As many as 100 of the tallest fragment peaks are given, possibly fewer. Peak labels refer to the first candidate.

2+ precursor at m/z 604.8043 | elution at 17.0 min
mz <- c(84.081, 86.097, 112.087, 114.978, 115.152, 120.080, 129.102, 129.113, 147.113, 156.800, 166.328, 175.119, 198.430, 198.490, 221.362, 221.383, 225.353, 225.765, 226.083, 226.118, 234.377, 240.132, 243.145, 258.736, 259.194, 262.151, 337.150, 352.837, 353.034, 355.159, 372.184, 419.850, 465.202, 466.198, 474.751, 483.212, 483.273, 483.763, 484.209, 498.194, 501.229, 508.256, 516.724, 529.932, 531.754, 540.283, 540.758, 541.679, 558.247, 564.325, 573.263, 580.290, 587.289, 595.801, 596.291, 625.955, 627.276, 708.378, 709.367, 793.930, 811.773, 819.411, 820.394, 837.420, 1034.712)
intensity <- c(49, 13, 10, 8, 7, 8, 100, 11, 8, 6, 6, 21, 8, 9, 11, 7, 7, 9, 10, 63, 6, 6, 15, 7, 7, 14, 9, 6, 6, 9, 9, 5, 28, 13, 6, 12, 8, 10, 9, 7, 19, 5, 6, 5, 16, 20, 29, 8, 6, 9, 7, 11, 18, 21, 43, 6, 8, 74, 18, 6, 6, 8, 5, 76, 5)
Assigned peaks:
  147.113 y1
  564.325 y5
  708.378 y7
  837.420 y8
  540.283 y10(2+)
  372.184 b3
  501.229 b4
  558.247 b5
  531.754 b10(2+)
  129.102 y1-H2O
  819.411 y8-H2O
  820.394 y8-NH3
  474.751 y9-NH3(2+)
  226.083 b2-H2O
  355.159 b3-NH3
  627.276 b6-H2O
  595.801 p-H2O(2+)
  596.291 p-NH3(2+)
  84.081 imm. K-NH3
  112.087 imm. R-NH3
  120.080 imm. F
  129.113 imm. R
Putative peptide: [+42.0106]-SNKEGSGGFRK, almost certain
Monoisotopic mass: 1207.5945 Da | Precursor mass error: -0.4 ppm | Explained intensity: 52% | Bonds covered: 6 of 10 | Species: Homo sapiens

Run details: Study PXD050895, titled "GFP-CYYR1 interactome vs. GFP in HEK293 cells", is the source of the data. The biological material was derived from Homo sapiens. Experimental condition: strain: HEK293; material: cell lysate; extract: GFP-Trap affinity pull-down. Digestion of the proteins employed trypsin. The mass spectrometer used was Q Exactive HF-X, with HCD as the fragmentation method.